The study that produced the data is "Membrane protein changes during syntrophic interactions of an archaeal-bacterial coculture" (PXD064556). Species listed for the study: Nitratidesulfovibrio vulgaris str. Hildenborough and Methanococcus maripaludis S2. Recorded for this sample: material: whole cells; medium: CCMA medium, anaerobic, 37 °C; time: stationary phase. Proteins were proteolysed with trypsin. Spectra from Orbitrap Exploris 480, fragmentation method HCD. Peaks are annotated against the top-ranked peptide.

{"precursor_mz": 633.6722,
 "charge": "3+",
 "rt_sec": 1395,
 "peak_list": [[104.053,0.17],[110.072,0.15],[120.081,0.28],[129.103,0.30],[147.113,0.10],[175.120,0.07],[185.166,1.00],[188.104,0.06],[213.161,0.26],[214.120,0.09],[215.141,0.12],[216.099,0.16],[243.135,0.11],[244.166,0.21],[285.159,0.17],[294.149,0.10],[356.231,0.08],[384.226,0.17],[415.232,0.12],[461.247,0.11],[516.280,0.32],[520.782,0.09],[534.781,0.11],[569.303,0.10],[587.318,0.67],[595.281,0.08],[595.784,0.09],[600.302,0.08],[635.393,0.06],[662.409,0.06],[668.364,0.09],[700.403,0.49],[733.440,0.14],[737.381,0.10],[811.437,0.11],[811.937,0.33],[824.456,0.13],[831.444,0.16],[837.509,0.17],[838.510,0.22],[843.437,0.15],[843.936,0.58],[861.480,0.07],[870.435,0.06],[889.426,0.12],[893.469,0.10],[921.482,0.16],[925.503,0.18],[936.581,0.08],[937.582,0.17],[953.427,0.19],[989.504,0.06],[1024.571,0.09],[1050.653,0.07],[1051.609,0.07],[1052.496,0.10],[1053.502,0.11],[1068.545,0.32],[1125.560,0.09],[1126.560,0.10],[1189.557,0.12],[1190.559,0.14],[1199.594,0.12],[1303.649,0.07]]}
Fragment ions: 147.113 y1 +K; 244.166 y2 +P; 415.232 y4 +GN; 516.280 y5 +T; 587.318 y6 +A; 700.403 y7 +L; 831.444 y8 +M; 662.409 b6; 921.482 b9 +GSD; 461.247 b9^2; 1068.545 b10 +F; 534.781 b10^2; 1199.594 b11 +M; 600.302 b11^2; 129.103 y1-H2O; 569.303 y6-H2O; 285.159 y6-H2O^2; 104.053 imm. M; 110.072 imm. H; 120.081 imm. F
First choice: SKHPLVGSDFMLATGNPK (confidence 99%)
Modifications: none; Monoisotopic mass: 1897.9720 Da; Precursor error: +12.0 ppm; Intensity explained: 39%; Bonds covered: 9 of 17; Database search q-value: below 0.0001; Organism: Nitratidesulfovibrio vulgaris; Residues the ladder does not order: S1-V6, G7-D9, G15-N16